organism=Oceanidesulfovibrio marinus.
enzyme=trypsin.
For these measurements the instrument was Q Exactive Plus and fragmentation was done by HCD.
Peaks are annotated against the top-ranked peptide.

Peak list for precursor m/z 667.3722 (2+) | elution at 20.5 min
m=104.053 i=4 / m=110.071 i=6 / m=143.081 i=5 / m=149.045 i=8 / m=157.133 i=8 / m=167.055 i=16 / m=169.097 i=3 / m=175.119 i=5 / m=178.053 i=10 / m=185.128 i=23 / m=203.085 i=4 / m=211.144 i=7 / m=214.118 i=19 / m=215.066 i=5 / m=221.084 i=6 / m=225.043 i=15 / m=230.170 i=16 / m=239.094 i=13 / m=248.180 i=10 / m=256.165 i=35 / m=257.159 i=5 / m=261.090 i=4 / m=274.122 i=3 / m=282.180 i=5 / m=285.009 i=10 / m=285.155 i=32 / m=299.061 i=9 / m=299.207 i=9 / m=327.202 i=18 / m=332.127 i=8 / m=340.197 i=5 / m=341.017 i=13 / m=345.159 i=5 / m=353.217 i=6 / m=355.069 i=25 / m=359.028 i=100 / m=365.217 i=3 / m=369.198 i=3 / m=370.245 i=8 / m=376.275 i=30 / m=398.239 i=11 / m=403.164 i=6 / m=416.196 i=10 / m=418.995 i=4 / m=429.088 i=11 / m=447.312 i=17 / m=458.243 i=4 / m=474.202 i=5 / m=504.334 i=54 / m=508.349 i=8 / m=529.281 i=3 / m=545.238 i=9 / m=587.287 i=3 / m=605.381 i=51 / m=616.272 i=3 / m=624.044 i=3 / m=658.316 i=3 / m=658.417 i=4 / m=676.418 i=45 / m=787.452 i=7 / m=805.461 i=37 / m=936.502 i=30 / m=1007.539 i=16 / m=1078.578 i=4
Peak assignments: 376.275 -> y1 | 447.312 -> y2 | 504.334 -> y3 | 605.381 -> y4 | 676.418 -> y5 | 805.461 -> y6 | 936.502 -> y7 | 1007.539 -> y8 | 1078.578 -> y9 | 185.128 -> b2 | 256.165 -> b3 | 327.202 -> b4 | 398.239 -> b5 | 529.281 -> b6 | 658.316 -> b7 | 787.452 -> y6-H2O | 157.133 -> a2 | 299.207 -> a4 | 370.245 -> a5 | 143.081 -> internal AA | 203.085 -> internal AM | 214.118 -> internal AAA | 261.090 -> internal ME | 274.122 -> internal AAM | 285.155 -> internal AAAA | 332.127 -> internal AME | 345.159 -> internal AAAM | 403.164 -> internal AAME | 104.053 -> imm M | 230.170 -> whole tag
Assignment: IAAAAMEATGAK[+229.1629]
Probability correct: 99%
Modifications: a TMT 6/10/11-plex tag on K12; Monoisotopic mass: 1332.7274 Da; Mass error: +1.8 ppm; Backbone bonds with an ion: 10 of 11; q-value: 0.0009; From protein: HIT family protein (DQK91_03775, A0A6P1ZLZ5); Location: 71-82; Protein's organism: Oceanidesulfovibrio marinus; Measured neutral mass: 1332.730 Da